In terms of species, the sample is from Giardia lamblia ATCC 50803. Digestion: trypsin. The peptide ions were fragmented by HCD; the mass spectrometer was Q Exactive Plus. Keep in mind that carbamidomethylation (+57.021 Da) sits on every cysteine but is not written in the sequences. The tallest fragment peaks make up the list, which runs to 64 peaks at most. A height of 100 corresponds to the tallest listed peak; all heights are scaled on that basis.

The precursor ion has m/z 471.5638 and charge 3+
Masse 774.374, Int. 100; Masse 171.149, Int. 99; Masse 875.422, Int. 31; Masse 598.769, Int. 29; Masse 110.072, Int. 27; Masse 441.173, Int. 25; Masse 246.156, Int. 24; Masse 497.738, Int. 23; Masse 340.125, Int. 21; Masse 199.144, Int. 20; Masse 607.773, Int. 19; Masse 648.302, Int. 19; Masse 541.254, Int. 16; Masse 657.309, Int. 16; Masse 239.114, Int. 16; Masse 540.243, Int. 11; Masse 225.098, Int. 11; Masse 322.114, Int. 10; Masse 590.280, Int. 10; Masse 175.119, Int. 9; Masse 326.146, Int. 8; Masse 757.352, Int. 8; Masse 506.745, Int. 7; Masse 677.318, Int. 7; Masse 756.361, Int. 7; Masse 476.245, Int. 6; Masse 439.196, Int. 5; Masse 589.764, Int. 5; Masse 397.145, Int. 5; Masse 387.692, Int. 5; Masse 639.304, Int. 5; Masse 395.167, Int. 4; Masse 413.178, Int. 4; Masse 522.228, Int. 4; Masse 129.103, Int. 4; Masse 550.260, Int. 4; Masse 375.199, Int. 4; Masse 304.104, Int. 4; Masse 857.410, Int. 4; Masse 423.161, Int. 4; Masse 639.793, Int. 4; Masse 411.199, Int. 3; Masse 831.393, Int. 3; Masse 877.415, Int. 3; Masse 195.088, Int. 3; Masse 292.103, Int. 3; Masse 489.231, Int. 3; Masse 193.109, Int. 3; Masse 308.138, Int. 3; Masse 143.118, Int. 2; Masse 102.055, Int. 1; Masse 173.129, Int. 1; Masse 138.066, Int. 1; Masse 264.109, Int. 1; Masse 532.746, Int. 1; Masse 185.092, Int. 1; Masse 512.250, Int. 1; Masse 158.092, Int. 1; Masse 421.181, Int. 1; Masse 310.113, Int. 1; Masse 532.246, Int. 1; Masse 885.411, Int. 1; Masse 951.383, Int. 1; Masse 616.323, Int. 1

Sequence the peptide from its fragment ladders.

The precursor at m/z 471.5638, charge 3+, has a neutral mass of 1411.670 Da.

We read the y series from the C-terminus, starting from water plus a proton (19.018):
y1 175.119: +156.101 = R
y2 246.156: +71.037 = A
y3 375.199: +129.043 = E
y4 476.245: +101.046 = T
y6 677.318: +201.073 = tentatively N + S, order unknown
y7 774.374: +97.056 = P
y8 875.422: +101.048 = T
From the final y ion to the whole peptide (MH+): 537.25 = an unread stretch

b series, N-terminal residue first, counted from a proton (1.007):
b2 199.144: +198.137 = a mass that would fit V + V
b 639.304: +440.160 = an unread stretch

From b 199.144, y 875.422 and the neutral mass: 339.12 = an unread stretch

Combined: [198.137][339.12]TP[201.073]TEAR. These steps give only the mass of each gap.

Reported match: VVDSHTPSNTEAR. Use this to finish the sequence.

198.137 = VV (calculated 198.137)
339.12 = DSH (calculated 339.118)
201.073 = SN (calculated 201.075)
Peptide mass: 1411.669 Da (calculated).

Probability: 0.99
Annotation: immonium E = 102.055, immonium H = 110.072, y1-NH3 = 158.092, a2 = 171.149, y1 = 175.119, internal PS = 185.092, b2 = 199.144, internal SH = 225.098, internal HT = 239.114, y2 = 246.156, internal SHT-H2O = 308.138, internal DSH-H2O = 322.114, internal SHT = 326.146, internal DSH = 340.125, y3 = 375.199, y7++ = 387.692, internal VDSH = 439.196, internal DSHT = 441.173, y4 = 476.245, y9-H2O++ = 497.738, y9++ = 506.745, y10-H2O++ = 541.254, y10++ = 550.260, y11-H2O++ = 598.769, y11++ = 607.773, b6 = 639.304, y12-H2O++ = 648.302, y12++ = 657.309, y6 = 677.318, y7-H2O = 756.361, y7-NH3 = 757.352, y7 = 774.374, y8-H2O = 857.410, y8 = 875.422